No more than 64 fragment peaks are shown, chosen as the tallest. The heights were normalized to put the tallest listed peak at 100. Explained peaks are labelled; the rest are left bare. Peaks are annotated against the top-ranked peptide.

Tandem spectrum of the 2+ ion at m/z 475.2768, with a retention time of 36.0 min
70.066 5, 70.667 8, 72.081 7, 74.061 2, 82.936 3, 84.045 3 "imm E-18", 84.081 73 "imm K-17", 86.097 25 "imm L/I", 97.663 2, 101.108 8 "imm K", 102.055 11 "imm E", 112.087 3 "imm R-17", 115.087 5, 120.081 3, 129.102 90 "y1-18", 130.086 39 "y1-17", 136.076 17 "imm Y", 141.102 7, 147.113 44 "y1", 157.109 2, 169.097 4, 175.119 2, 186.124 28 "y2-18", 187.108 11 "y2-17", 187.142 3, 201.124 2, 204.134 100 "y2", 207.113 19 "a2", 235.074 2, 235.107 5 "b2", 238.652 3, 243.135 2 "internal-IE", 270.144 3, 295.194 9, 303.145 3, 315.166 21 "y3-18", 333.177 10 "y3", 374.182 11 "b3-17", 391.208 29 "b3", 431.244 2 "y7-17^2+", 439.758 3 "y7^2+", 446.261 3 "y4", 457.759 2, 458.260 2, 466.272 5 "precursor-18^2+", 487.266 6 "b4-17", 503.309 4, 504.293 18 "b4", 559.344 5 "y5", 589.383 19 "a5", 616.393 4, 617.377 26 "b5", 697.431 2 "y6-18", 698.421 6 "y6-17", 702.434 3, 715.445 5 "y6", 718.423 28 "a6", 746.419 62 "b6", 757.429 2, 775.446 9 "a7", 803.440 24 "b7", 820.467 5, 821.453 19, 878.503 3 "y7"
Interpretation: AYRIIEGK
Reliability: 99%
Modified residues: none; Chemical formula: C43H72N12O12; Monoisotopic mass: 948.5393 Da; Explained intensity: 87%; Cleavage: one end was not made by the enzyme; Order not shown by the fragments: none

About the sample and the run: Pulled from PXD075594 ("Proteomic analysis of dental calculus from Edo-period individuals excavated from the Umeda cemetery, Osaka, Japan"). Experimental condition: organism: Homo sapiens; material: dental calculus (archaeological). Proteolysis: trypsin. The instrument in this experiment was Q Exactive Plus; ions were fragmented by HCD.